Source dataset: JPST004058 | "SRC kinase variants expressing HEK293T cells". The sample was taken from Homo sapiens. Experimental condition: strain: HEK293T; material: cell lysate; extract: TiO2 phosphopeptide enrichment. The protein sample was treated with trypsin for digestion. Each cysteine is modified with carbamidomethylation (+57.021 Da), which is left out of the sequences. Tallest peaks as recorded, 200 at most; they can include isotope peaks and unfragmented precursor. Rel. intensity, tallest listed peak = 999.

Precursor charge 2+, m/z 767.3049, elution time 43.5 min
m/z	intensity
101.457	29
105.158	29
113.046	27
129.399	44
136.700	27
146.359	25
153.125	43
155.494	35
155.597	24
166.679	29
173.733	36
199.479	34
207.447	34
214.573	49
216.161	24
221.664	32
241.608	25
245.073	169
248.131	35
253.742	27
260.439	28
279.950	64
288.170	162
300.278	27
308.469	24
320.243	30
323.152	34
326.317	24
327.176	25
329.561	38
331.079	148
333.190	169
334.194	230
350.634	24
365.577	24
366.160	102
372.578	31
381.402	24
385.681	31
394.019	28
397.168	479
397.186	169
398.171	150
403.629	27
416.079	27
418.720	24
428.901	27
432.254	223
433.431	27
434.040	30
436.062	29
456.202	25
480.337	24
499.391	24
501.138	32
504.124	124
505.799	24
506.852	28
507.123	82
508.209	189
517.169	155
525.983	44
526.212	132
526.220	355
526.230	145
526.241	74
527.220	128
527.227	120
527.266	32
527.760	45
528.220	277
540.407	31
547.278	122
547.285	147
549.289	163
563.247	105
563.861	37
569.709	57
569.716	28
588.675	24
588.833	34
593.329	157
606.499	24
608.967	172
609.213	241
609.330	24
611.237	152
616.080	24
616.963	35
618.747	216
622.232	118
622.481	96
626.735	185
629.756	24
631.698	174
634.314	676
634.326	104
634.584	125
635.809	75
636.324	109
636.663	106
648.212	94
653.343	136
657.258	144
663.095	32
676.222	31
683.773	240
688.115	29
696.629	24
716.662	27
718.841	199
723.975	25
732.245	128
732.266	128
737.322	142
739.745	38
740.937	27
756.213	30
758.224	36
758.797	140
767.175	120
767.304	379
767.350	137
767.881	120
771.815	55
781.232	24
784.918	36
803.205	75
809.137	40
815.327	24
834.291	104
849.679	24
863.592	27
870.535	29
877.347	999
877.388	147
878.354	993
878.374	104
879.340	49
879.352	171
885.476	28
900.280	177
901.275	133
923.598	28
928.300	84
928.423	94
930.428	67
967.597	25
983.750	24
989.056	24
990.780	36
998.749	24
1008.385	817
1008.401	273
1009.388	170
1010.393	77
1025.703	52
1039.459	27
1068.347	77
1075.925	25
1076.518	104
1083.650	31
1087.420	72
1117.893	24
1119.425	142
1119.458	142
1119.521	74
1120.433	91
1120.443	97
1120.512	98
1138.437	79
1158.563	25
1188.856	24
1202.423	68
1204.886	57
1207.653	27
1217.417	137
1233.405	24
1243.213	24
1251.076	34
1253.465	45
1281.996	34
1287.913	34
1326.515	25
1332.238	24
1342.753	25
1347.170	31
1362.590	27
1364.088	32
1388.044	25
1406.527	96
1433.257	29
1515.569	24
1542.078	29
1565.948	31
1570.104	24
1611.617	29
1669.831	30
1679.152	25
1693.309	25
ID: [Gln->pyro-Glu]-QGLDEMY[Phospho]SDVWK
Confidence in the match: 99%
Formula: C65H93N14O25PS
Calculated monoisotopic mass: 1532.5895 Da
Precursor mass error: +3.8 ppm
Cleavages seen: 8 of 11
Source protein: RUN and FYVE domain-containing protein 1 (RUFY1, Q96T51)
Location: 394-405
Species: Homo sapiens
Observed mass: 1532.595 Da
Order not shown by the fragments: Q1-L3, W11-K12
Fragment ions: 333.190 (y2) | 432.254 (y3) | 547.285 (y4) | 634.314 (y5) | 877.347 (y6) | 1008.385 (y7) | 626.735 (y9++) | 397.168 (b4) | 526.212 (b5) | 657.258 (b6) | 900.280 (b7) | 1119.425 (y8-H2O) | 508.209 (b5-H2O) | 758.797 (p-NH3++) | 767.304 (p++) | 398.171 (b4 M+1) | 878.354 (y6 M+1) | 879.352 (y6 M+2) | 901.275 (b7 M+1) | 1009.388 (y7 M+1) | 1010.393 (y7 M+2) | 1120.433 (y8-H2O M+1)